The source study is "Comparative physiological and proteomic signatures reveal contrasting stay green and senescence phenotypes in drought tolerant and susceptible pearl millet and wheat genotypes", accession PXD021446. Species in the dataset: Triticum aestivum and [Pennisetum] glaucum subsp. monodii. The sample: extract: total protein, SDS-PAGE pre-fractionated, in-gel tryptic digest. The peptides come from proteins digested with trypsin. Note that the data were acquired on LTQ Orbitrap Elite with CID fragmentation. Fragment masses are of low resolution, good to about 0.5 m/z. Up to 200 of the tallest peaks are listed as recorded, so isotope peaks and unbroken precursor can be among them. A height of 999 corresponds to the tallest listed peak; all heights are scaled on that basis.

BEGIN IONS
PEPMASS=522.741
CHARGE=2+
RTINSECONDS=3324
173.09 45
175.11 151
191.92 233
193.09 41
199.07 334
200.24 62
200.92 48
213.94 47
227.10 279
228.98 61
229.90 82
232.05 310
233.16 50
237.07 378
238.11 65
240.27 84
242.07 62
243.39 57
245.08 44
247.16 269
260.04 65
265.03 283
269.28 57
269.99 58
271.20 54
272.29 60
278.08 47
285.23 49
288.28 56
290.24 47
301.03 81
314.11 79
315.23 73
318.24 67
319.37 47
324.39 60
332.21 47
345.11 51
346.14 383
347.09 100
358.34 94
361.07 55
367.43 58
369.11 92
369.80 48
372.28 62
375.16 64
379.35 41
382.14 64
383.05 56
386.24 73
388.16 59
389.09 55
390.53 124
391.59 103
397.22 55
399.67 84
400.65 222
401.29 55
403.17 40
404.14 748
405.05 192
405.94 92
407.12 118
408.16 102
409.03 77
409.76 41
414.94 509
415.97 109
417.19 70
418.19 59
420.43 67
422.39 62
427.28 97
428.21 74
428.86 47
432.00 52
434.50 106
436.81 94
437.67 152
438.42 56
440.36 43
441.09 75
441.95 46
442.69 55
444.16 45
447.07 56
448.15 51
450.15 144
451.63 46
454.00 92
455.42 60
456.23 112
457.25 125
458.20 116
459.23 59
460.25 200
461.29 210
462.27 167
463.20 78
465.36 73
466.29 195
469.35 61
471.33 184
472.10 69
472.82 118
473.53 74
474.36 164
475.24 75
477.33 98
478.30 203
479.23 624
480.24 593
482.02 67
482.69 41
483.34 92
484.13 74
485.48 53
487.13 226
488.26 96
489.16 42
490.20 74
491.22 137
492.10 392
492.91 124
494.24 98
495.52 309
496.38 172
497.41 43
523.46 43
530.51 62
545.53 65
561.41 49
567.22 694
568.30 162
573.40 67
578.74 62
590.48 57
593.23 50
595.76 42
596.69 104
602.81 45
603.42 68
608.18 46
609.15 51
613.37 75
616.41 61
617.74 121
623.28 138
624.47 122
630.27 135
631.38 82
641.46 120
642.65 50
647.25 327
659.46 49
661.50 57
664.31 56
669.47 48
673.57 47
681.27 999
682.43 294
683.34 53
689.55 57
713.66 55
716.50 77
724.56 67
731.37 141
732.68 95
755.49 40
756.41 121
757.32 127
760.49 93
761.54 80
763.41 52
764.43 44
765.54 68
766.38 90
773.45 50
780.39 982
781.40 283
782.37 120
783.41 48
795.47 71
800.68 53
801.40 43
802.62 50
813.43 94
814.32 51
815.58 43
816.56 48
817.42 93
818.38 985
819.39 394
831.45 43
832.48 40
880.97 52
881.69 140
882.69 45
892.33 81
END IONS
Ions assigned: 681.27 -> y6, 780.39 -> y7, 404.14 -> y4, 567.22 -> y5, 346.14 -> b3-H2O, 237.07 -> a2, 232.05 -> y2, 682.43 -> y6 M+1, 781.40 -> y7 M+1, 265.03 -> b2, 247.16 -> b2-H2O, 405.05 -> y4 M+1, 568.30 -> y5 M+1, 175.11 -> y1, 623.28 -> b5-H2O, 347.09 -> y3
ID: YTVNYGDGR [0.99]
Intensity explained: 26% | Source protein: Peptidase A1 domain-containing protein (CAMPLR22A2D_LOCUS3809, A0A9R1NA00) | Position in protein: 244-252